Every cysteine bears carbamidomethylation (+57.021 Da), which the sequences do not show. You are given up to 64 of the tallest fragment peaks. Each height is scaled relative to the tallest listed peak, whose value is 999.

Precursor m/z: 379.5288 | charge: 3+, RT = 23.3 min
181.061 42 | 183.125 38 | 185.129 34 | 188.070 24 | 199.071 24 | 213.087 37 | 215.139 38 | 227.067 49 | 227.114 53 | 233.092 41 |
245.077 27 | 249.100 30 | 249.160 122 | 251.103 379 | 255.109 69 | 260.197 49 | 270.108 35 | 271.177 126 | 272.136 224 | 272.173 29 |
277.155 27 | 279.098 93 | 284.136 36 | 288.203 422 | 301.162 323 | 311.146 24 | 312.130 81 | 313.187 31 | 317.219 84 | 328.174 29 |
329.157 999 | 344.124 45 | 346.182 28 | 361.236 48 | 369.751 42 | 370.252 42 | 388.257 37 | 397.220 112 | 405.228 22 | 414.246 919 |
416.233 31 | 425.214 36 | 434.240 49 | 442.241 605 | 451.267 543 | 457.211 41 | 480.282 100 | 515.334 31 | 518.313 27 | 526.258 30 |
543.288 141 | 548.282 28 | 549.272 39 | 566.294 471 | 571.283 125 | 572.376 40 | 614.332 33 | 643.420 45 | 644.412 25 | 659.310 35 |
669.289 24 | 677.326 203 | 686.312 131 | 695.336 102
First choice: RDGLEDYIR (very high, 99%)
PTMs: none
Theoretical neutral mass: 1135.5622 Da
Intensity explained: 81%
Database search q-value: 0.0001
Residues the ladder does not order: R1-D2, I8-R9
Explained peaks:
227.067: internal-ED-H2O
245.077: internal-ED
249.160: internal-YI-CO
251.103: internal-DY-CO
255.109: b2-NH3+
271.177: y2-NH3+
272.136: b2+
277.155: internal-YI
279.098: internal-DY
288.203: y2+
301.162: a3+
311.146: b3-H2O+
312.130: b3-NH3+
329.157: b3+
414.246: a4+
425.214: b4-NH3+
434.240: y3-NH3+
442.241: b4+
451.267: y3+
543.288: a5+
548.282: y4-H2O+
549.272: y4-NH3+
566.294: y4+
571.283: b5+
669.289: b6-NH3+
677.326: y5-H2O+
686.312: b6+
695.336: y5+

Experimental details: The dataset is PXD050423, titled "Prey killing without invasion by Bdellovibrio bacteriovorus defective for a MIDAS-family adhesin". Proteomics of empty E. coli prey bdelloplasts left after predation by a Bdellovibrio bacteriovorus mutant lacking the MIDAS adhesin gene bd0875. The aim was to show that predator proteins secreted during failed invasion remain in the dead prey. A single enriched sample was analysed. Sample details: organism: Escherichia coli prey with Bdellovibrio bacteriovorus predator; strain: B. bacteriovorus HD100 Δbd0875 on E. coli S17-1; material: empty bdelloplasts enriched by Percoll gradient; genotype: predator deletion of bd0875 (MIDAS adhesin). Digestion: trypsin. Data were collected with HCD fragmentation on Q Exactive.